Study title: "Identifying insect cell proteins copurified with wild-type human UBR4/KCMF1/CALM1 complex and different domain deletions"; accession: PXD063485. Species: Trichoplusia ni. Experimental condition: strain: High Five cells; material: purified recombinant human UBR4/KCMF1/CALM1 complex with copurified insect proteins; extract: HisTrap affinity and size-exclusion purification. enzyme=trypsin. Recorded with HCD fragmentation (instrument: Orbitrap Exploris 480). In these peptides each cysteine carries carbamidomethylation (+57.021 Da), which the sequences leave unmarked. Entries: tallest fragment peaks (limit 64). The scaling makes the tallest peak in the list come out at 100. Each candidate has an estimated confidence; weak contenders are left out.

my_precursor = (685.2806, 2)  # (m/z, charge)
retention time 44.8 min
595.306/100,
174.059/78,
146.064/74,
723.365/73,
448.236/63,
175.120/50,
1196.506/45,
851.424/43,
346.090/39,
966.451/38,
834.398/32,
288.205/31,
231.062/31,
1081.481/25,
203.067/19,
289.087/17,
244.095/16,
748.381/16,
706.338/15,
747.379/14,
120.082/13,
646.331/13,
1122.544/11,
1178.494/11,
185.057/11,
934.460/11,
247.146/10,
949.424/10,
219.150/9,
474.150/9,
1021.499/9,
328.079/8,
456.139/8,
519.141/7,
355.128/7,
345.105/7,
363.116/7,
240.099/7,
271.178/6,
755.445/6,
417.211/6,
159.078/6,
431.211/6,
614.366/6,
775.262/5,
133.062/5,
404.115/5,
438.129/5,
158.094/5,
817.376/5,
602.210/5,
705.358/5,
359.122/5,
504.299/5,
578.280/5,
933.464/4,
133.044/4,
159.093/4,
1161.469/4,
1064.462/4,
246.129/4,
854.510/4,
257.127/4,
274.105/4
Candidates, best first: {"[Acetyl]-MDDDQQFCLR": "99%"}
Formula: C55H84N16O21S2; Error: +2.1 ppm; Explained intensity: 80%; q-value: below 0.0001; From protein: Longitudinals lacking protein-like isoform X1 (LOC113498135, A0A7E5VZW9); Neutral mass: 1368.547 Da; Residues the ladder does not order: none
Identified fragments: 120.082: imm. F | 133.044: imm. C(cam) | 146.064: a1 | 158.094: y1-17 | 174.059: b1 | 175.120: y1 | 203.067: int DD-28 | 231.062: int DD | 244.095: int DQ | 257.127: int QQ | 271.178: y2-17 | 288.205: y2 | 289.087: b2 | 346.090: int DDD | 359.122: int DDQ | 404.115: b3 | 431.211: y3-17 | 448.236: y3 | 474.150: int DDDQ | 519.141: b4 | 578.280: y4-17 | 595.306: y4 | 706.338: y5-17 | 723.365: y5 | 775.262: b6 | 834.398: y6-17 | 851.424: y6 | 949.424: y7-17 | 966.451: y7 | 1064.462: y8-17 | 1081.481: y8 | 1178.494: y9-18 | 1196.506: y9